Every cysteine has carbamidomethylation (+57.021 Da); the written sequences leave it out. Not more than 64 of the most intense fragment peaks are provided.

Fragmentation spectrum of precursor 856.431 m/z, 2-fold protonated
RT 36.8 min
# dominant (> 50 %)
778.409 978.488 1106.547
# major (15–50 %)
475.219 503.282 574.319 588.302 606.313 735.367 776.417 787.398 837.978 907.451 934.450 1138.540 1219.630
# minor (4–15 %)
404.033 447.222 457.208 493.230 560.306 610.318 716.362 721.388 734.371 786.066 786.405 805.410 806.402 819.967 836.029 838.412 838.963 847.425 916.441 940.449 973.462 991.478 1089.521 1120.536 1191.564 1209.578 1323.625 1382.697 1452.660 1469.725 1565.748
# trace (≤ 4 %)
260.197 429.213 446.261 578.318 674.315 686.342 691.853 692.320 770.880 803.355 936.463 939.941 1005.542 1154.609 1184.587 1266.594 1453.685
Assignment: EISYIQAEGFAGGELK (99%)
Elemental formula: C77H118N18O26
Share of listed intensity explained: 80%
Bonds covered: 14 of 15
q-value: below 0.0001
From protein: Glutamine--fructose-6-phosphate aminotransferase [isomerizing] (glmS, P64227)
Position in protein: 485-500
Protein's organism: Staphylococcus aureus
Peak identities: y_11 1106.55; y_8 778.41; y_10 978.49; y_9 907.45; y_12 1219.63; y_14^2 735.37; y_6 574.32; b_4-H2O 475.22; y_5 503.28; b_5-H2O 588.30; b_7-H2O 787.40; b_8 934.45; b_10 1138.54; b_5 606.31; y_14 1469.73; precursor-H2O^2 847.43; b_7 805.41; b_8-H2O 916.44; b_15 1565.75; y_13 1382.70; y_11-NH3 1089.52; y_7 721.39; b_11 1209.58; b_6 734.37; b_10-H2O 1120.54; b_11-H2O 1191.56; b_14 1452.66; b_9 991.48; b_4 493.23; b_9-H2O 973.46; b_6-H2O 716.36; b_13 1323.63; y_12^2 610.32; y_13^2 691.85; a_5 578.32; y_2 260.20; b_12 1266.59; y_4 446.26

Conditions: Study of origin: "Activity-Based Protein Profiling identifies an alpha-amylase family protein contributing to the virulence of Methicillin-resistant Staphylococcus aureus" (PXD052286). The origin of the sample is Staphylococcus aureus. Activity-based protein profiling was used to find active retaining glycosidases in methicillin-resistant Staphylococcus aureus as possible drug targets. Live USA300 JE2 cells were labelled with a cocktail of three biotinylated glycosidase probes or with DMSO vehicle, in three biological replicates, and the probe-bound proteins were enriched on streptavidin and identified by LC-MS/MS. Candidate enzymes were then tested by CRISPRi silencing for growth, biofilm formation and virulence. Conditions of this sample: strain: USA300 JE2; material: cells; medium: tryptic soy agar with 100 mM MgCl2; time: 24 h growth; extract: streptavidin enrichment of probe-labelled proteins. Digested with trypsin. Mass spectrometer: LTQ Orbitrap. Fragmentation method: CID.